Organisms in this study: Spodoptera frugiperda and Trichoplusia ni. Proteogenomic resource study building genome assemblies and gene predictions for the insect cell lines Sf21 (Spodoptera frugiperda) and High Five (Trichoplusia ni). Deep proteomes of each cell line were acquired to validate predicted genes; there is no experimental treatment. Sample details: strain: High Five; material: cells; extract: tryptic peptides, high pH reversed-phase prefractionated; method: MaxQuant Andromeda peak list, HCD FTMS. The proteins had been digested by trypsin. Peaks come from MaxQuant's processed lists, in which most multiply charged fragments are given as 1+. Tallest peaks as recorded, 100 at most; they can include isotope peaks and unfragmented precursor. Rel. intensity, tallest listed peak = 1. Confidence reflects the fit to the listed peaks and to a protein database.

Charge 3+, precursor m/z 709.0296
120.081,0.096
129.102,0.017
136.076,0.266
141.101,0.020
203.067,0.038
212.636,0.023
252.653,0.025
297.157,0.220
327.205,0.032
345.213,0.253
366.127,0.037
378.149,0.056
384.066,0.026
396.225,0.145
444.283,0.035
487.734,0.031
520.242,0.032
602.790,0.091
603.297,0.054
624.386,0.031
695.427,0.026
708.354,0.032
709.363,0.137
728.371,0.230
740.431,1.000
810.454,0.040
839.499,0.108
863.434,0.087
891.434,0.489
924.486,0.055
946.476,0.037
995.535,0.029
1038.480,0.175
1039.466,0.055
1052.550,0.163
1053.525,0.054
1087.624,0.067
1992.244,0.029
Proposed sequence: RIEQSGGYM(ox)FTVPAQVPTK
How sure: very likely, 90%
Modifications: oxidation on M9; Molecular formula: C94H149N25O29S; Mass error: -0.2 ppm; Matched intensity: 74%; Measured neutral mass: 2124.067 Da
Ions assigned: imm. F = 120.081 | y1-H2O = 129.102 | imm. Y = 136.076 | int. PAQ = 297.157 | y3-H2O = 327.205 | y3 = 345.213 | int. VPAQ = 396.225 | y4 = 444.283 | b7 = 728.371 | y7 = 740.431 | y8 = 839.499 | a8 = 863.434 | b8 = 891.434 | b9 = 1038.480 | y10 = 1087.624